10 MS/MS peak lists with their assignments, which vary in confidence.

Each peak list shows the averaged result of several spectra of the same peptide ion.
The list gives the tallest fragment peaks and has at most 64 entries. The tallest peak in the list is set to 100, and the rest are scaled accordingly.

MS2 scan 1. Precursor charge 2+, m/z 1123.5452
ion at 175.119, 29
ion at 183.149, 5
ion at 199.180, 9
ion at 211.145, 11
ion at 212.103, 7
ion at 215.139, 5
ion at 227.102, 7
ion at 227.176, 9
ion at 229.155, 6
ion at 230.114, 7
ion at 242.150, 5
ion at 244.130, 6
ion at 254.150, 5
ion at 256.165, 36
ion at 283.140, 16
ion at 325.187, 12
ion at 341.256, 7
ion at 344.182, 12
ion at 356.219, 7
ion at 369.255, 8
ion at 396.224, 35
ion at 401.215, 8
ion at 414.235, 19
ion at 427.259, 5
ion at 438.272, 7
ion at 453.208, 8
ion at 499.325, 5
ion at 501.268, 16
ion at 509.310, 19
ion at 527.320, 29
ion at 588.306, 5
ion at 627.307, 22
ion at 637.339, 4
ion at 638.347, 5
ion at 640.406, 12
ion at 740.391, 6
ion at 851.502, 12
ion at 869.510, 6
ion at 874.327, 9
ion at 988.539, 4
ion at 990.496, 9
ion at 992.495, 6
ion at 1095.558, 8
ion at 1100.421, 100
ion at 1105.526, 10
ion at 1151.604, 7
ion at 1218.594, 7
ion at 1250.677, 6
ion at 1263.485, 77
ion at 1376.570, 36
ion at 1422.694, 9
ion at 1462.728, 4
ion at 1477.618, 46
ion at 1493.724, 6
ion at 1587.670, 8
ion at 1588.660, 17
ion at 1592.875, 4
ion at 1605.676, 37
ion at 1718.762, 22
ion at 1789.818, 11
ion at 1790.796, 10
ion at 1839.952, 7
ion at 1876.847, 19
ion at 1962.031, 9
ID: AALISALQTLYPEC(cys)SIYDR
Est. probability: 0.90
PTMs: cysteinylation on C14
Share of listed intensity explained: 24%
Protein's organism: Escherichia coli
Residues the ladder does not order: A1-L3, Q8-T9, L10-I16, Y17-D18
Ions assigned: {"y1": 175.119, "y3": 453.208, "y14": 1790.796, "b3": 256.165, "b4": 369.255, "b6": 527.320, "b7": 640.406, "b9": 869.510, "y12-H2O": 1588.660, "b5-H2O": 438.272, "b6-H2O": 509.310, "b9-H2O": 851.502, "a4": 341.256, "a6": 499.325, "internal ALQT": 414.235}

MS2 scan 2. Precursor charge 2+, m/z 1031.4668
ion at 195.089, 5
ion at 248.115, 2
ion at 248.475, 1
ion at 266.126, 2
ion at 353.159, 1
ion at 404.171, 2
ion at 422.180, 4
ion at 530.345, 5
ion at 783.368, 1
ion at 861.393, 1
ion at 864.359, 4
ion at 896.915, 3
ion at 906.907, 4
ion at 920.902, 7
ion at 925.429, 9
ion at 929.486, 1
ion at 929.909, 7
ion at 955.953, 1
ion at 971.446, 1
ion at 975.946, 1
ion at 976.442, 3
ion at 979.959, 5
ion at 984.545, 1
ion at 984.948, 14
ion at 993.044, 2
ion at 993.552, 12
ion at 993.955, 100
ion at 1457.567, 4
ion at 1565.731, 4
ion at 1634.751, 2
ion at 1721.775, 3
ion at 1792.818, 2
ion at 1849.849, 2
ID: HGASCPVGM(ox)GVSC(cam)SADRNIK
Est. probability: 0.60
Ions assigned: {"y4": 530.345, "b2": 195.089, "b3": 266.126, "b4": 353.159, "y18-H2O": 1849.849, "y18-H2O++": 925.429, "b3-H2O": 248.115}

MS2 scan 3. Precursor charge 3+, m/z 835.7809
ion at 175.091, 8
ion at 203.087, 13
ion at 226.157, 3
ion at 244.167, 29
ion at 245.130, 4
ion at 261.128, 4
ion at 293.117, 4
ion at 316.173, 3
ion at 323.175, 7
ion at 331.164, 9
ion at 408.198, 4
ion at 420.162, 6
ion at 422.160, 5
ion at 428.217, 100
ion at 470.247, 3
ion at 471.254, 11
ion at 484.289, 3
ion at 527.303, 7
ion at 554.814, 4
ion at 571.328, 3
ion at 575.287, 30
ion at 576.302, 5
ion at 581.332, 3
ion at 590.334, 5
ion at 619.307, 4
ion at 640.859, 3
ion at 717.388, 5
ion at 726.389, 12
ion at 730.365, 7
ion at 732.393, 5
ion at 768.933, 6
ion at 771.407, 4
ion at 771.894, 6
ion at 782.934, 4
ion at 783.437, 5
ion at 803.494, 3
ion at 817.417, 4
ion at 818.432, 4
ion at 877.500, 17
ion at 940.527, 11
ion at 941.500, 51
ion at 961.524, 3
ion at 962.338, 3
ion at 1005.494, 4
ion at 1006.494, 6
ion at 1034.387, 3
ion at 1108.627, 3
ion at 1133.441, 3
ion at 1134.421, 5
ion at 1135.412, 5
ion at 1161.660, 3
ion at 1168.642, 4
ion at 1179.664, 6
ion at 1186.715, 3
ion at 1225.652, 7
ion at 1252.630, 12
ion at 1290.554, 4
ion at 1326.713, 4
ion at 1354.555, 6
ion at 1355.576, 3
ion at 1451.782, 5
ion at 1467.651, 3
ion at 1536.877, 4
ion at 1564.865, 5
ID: EAIKRAEAAPAATGGGIPGM(ox)LPWPK
Est. probability: 0.90
PTMs: oxidation on M20
Share of listed intensity explained: 41%
Protein's organism: Escherichia coli
Residues the ladder does not order: E1-A9, P10-A11, P18-L21, P22-W23, P24-K25
Ions assigned: {"y2": 244.167, "y4": 527.303, "y8": 941.500, "y8++": 471.254, "y11": 1168.642, "y12": 1225.652, "y13": 1326.713, "b9": 940.527, "b11": 1108.627, "b11++": 554.814, "b12": 1179.664, "b12++": 590.334, "b13++": 640.859, "b16": 1451.782, "b16++": 726.389, "b17": 1564.865, "b17++": 782.934, "y2-H2O": 226.157, "y8-CH4SO": 877.500, "y11-NH3++": 576.302, "b12-H2O": 1161.660, "b16-H2O++": 717.388, "a17": 1536.877, "b17++ iso1": 783.437}

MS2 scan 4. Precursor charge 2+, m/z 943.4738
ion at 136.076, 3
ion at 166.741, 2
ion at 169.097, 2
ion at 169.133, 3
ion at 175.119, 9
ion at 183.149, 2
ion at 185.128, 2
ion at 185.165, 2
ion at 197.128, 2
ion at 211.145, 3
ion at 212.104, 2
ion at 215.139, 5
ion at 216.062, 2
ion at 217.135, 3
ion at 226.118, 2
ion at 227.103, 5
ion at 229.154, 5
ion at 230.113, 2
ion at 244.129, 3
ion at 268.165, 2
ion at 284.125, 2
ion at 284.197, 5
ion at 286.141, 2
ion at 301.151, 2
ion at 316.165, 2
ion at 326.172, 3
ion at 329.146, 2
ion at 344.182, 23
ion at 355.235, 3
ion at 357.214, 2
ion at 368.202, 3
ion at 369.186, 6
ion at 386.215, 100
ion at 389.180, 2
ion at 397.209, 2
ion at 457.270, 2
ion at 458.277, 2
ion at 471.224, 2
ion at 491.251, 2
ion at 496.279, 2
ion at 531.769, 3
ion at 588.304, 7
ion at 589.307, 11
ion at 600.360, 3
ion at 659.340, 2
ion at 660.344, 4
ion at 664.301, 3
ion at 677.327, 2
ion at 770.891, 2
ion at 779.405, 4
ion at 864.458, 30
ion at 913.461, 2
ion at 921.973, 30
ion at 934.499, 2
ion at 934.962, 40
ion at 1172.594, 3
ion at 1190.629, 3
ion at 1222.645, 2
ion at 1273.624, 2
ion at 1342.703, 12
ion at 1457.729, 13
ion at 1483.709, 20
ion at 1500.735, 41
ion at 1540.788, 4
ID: (carb)-DGIPAVVERLEYDPNR
Est. probability: 0.90
PTMs: carbamylation on the N-terminus
Share of listed intensity explained: 62%
Protein's organism: Escherichia coli
Residues the ladder does not order: P4-E8, R9-E11, Y12-D13, P14-N15
Ions assigned: {"y1": 175.119, "y3": 386.215, "y5": 664.301, "y8++": 531.769, "y13++": 779.405, "y15++": 864.458, "b2": 216.062, "b3": 329.146, "b11": 1222.645, "b13": 1500.735, "y3-H2O": 368.202, "y3-NH3": 369.186, "y10-NH3": 1273.624, "y13-NH3": 1540.788, "y13-NH3++": 770.891, "b13-NH3": 1483.709, "a3": 301.151, "prec-NH3++": 934.962, "internal PA": 169.097, "internal IP-CO": 183.149, "internal IP": 211.145, "internal PN": 212.104, "internal GIP": 268.165, "internal PAVVE": 496.279, "imm(Y)": 136.076}

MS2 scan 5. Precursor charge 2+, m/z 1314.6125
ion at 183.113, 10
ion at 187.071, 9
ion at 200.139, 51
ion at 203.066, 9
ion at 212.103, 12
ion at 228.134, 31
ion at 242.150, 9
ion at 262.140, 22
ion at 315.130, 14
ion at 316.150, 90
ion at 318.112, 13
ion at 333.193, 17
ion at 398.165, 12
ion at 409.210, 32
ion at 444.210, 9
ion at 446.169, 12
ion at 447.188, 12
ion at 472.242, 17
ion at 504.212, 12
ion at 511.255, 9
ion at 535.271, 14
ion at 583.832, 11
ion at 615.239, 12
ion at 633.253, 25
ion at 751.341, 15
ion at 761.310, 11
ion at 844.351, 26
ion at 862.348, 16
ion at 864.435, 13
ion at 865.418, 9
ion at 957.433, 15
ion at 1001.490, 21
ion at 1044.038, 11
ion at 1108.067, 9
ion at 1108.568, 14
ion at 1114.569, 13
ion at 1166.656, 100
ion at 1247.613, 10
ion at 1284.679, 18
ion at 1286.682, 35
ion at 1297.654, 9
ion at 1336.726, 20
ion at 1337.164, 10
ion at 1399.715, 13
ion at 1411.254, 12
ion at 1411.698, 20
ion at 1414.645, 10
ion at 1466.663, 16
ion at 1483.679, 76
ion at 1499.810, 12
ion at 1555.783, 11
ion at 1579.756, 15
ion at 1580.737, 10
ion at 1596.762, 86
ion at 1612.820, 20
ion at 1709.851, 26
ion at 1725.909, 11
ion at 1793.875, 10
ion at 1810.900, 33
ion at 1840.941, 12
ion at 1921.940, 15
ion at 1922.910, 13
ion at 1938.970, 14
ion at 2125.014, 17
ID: SDLMGEQTILC(cam)GM(ox)LQAGSLLC(-h2o)FDK
Est. probability: 0.90
PTMs: carbamidomethylation on C11, oxidation on M13 and dehydration on C21
Share of listed intensity explained: 29%
Protein's organism: Escherichia coli
Residues the ladder does not order: S1-D2, I9-A16, G17-C21, D23-K24
Ions assigned: {"y2": 262.140, "y3": 409.210, "y8": 864.435, "y19": 2125.014, "b2": 203.066, "b3": 316.150, "b4": 447.188, "b5": 504.212, "b6": 633.253, "b7": 761.310, "b8": 862.348, "b6-H2O": 615.239, "b8-H2O": 844.351, "b9-H2O": 957.433, "internal GEQ": 315.130, "internal MGE": 318.112, "internal MGEQ": 446.169, "internal EQTI": 472.242}

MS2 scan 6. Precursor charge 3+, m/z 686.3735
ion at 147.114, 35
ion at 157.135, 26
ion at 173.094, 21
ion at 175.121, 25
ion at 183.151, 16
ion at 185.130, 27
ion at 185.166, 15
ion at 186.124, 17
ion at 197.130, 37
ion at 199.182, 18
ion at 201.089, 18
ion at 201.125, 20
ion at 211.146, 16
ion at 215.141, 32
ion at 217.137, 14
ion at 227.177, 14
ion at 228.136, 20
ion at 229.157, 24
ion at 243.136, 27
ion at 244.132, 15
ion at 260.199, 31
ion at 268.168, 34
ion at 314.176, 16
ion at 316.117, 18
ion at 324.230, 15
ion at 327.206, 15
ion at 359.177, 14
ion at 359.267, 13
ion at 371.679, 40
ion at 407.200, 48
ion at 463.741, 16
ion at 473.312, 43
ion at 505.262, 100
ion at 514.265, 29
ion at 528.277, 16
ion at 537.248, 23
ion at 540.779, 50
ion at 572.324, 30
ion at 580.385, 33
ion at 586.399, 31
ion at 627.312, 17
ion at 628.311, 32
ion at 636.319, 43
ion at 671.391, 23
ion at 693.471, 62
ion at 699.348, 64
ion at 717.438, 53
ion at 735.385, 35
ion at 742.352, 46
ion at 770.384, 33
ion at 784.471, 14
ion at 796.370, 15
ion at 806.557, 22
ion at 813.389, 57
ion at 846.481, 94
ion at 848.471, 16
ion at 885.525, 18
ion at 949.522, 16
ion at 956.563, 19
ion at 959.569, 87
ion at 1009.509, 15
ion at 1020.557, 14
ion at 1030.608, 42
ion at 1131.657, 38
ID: (carb)-AGNKGAEAALTALEMINVLK
Est. probability: 0.70
Other contenders: AGNK(carb)GAEAALTALEMINVLK, probability 0.25
Protein's organism: Escherichia coli
Ions assigned for the first candidate: {"y1": 147.114, "y2": 260.199, "y3": 359.267, "y4": 473.312, "y5": 586.399, "y6": 717.438, "y7": 846.481, "y8": 959.569, "y9": 1030.608, "y10": 1131.657, "b8": 742.352, "b8++": 371.679, "b9": 813.389, "b9++": 407.200, "b10++": 463.741, "b11++": 514.265, "b9-NH3": 796.370, "b11-H2O": 1009.509, "b11-H2O++": 505.262, "b12-H2O++": 540.779, "internal AL-CO": 157.135, "internal TA": 173.094, "internal AL": 185.130, "internal KG": 186.124, "internal LT-H2O": 197.130, "internal AE": 201.089, "internal LT": 215.141, "internal IN": 228.136, "internal LE": 243.136, "internal ALE": 314.176, "internal INV": 327.206, "internal MIN": 359.177}

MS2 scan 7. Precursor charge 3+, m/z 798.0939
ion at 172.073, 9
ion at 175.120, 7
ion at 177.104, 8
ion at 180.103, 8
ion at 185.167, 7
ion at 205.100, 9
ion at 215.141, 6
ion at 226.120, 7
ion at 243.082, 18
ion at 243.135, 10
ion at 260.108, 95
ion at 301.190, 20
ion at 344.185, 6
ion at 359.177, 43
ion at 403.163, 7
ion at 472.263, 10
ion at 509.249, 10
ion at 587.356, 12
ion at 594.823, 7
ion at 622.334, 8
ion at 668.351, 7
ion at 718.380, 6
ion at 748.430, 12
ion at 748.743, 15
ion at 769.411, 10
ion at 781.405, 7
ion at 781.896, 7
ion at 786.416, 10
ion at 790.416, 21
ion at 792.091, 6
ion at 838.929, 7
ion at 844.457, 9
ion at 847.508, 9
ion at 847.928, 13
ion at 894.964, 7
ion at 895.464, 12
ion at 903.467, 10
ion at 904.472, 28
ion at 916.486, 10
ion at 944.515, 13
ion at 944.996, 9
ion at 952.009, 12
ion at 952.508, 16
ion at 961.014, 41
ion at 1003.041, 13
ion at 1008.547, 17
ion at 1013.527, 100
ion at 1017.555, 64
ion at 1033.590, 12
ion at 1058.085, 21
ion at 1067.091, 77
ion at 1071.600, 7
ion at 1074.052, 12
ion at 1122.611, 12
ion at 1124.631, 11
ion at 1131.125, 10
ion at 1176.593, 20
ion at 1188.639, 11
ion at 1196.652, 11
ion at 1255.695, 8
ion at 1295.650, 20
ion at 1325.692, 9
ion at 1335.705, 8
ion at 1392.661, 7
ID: MQVILLDKVANLGSLGDQVNVK with a potassium ion in place of a proton (+37.956 Da) (unlocalised)
Est. probability: 0.90
Protein's organism: Escherichia coli
Ions assigned: {"y5": 587.356, "y12++": 622.334, "y16++": 847.928, "y17++": 904.472, "y18++": 961.014, "y19++": 1017.555, "y20++": 1067.091, "y21++": 1131.125, "b2": 260.108, "b3": 359.177, "b4": 472.263, "b17++": 903.467, "b20++": 1074.052, "y16-H2O++": 838.929, "y17-H2O++": 895.464, "y18-H2O++": 952.009, "y18-NH3++": 952.508, "y20-H2O++": 1058.085, "y21-NH3++": 1122.611, "b2-NH3": 243.082, "b17-NH3++": 894.964, "prec-H2O+++": 792.091, "prec++": 1196.652}

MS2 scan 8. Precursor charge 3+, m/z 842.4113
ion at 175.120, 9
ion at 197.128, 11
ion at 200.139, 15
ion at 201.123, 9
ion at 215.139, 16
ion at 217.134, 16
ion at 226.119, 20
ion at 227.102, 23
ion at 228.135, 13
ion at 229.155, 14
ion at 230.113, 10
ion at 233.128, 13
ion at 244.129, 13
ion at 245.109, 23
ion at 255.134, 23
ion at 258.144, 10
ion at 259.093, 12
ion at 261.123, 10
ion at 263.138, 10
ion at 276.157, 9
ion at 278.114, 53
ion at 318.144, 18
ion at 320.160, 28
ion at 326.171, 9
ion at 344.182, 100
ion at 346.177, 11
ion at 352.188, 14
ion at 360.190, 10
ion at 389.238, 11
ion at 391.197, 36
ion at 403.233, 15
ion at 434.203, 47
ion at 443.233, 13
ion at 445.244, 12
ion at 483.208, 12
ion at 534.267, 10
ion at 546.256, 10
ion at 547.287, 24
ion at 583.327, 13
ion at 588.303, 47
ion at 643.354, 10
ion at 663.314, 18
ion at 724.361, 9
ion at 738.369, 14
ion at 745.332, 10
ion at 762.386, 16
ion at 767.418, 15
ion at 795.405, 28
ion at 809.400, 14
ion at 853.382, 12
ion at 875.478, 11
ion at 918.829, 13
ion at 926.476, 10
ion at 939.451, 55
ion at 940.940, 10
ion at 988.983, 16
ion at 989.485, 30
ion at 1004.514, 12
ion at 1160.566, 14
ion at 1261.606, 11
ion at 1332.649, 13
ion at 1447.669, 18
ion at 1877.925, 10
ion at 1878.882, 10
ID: LY(no2)NIVPYGIDATGHIDYADLEK
Est. probability: 0.95
PTMs: nitration on Y2
Share of listed intensity explained: 22%
Protein's organism: Escherichia coli
Residues the ladder does not order: L1-I4, P6-Y7, G8-I9, G13-I15, Y17-D19, E21-K22
Ions assigned: {"y2": 276.157, "y3": 389.238, "y6": 738.369, "y7": 853.382, "y10": 1160.566, "y11": 1261.606, "y12": 1332.649, "y13": 1447.669, "y15++": 809.400, "y17": 1877.925, "y17++": 939.451, "y18++": 988.983, "y2-H2O": 258.144, "y4-NH3++": 244.129, "y18++ iso1": 989.485}

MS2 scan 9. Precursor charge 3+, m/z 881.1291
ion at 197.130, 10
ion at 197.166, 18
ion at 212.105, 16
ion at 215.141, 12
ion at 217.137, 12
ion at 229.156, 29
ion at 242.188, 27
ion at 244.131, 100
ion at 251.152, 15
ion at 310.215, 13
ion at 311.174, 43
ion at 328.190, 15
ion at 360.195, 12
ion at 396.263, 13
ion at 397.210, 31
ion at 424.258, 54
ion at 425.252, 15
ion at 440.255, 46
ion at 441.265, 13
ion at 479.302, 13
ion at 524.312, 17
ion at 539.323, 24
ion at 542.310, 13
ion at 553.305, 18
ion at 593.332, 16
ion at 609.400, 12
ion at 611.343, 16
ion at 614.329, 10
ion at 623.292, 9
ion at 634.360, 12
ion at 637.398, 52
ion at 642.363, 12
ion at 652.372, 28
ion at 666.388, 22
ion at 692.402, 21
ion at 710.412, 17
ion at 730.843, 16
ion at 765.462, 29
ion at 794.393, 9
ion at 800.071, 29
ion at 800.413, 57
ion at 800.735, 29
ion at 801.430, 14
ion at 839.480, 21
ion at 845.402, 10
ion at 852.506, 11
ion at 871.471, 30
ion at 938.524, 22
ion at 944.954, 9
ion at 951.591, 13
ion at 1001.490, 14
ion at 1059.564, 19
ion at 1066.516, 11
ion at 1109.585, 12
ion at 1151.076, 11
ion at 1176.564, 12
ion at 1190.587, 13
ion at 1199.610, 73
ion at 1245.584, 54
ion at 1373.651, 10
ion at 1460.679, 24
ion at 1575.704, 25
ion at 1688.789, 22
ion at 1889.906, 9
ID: KIPGLELTVLDSQCCGIAGTYGFKK
Est. probability: 0.90
PTMs: none
Share of listed intensity explained: 10%
Residues the ladder does not order: K1-I2, P3-G4, L5-V9, L10-I17, A18-T20, G22-K25
Ions assigned: {"y4": 479.302, "y5": 642.363, "y8": 871.471, "y23+++": 800.735, "b2": 242.188, "b4": 396.263, "b9": 951.591}

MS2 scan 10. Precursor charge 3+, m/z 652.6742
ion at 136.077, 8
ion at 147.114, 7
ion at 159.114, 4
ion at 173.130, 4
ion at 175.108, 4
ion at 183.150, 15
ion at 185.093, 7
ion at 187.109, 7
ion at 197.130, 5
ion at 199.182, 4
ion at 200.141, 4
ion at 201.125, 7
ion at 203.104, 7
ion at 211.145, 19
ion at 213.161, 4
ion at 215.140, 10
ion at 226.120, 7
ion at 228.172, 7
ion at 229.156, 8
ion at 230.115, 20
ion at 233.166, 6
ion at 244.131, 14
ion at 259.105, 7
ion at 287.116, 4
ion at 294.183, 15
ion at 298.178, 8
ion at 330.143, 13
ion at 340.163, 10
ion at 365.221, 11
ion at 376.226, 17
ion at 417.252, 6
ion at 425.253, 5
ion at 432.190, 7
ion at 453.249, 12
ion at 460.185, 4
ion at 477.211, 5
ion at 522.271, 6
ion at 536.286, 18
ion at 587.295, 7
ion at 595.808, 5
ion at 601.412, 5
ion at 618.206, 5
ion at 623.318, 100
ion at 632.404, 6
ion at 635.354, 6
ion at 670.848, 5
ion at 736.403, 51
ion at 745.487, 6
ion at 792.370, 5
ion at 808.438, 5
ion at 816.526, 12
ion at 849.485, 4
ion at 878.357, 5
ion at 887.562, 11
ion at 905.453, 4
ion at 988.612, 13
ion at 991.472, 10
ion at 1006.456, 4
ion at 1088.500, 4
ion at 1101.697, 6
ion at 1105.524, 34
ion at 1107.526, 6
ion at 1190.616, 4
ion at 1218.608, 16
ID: VKLFLCCADNLISGNAFK
Est. probability: 0.99
PTMs: none
Share of listed intensity explained: 39%
Protein's organism: Escherichia coli
Residues the ladder does not order: V1-K2, L3-L5, C6-N10, G14-N15
Ions assigned: {"y1": 147.114, "y2": 294.183, "y3": 365.221, "y5": 536.286, "y6": 623.318, "y7": 736.403, "y8": 849.485, "b2": 228.172, "b5": 601.412, "b17++": 905.453, "b2-NH3": 211.145, "internal SGN": 259.105, "internal SGNA": 330.143}

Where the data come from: Sample source (organism): Escherichia coli. Fragmentation = HCD.